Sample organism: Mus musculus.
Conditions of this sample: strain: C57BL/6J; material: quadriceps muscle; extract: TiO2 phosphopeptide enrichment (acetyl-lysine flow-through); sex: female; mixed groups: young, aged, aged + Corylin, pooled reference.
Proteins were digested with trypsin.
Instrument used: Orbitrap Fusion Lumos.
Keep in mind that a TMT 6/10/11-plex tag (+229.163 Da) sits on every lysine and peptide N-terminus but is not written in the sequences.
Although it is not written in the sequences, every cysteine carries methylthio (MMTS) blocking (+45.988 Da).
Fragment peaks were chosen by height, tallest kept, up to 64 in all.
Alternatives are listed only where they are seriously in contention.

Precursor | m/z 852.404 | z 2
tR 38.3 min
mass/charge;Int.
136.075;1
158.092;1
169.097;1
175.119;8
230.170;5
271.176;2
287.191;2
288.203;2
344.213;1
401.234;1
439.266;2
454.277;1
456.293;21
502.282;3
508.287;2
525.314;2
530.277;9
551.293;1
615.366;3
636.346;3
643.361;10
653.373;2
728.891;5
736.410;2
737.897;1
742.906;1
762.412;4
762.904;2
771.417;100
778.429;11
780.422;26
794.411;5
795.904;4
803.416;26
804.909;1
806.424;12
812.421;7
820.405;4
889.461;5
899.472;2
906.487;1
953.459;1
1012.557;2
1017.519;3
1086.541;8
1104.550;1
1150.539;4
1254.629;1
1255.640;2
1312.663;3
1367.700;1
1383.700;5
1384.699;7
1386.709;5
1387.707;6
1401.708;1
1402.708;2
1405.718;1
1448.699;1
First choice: GGGELYM(ox)QS(ph)PALR
Match confidence: very high
Modified residues: oxidation on M7 and phosphorylation on S9; Chemical formula: C67[13C]4H116N18[15N]O25PS; Theoretical neutral mass: 1702.7953 Da; Cleavages seen: 10 of 12; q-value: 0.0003; Source protein: Obscurin (Obscn, A2AAJ9); Residues: 7142-7154; Species: Mus musculus; Precursor neutral mass: 1702.793 Da
Fragment annotation:
* 136.075 = Imm-Y
* 158.092 = y1-NH3
* 175.119 = y1
* 230.170 = tag ion
* 271.176 = y2-NH3
* 287.191 = b1
* 288.203 = y2
* 344.213 = b2
* 401.234 = b3
* 439.266 = y4-NH3
* 456.293 = y4
* 502.282 = a4
* 525.314 = y5-H3PO4
* 530.277 = b4
* 615.366 = a5
* 643.361 = b5
* 653.373 = y6-H3PO4
* 778.429 = a6
* 803.416 = parent-H3PO4++
* 806.424 = b6
* 820.405 = parent-CH4SO++
* 889.461 = b7-CH4SO
* 953.459 = b7
* 1017.519 = b8-CH4SO
* 1150.539 = b9-H3PO4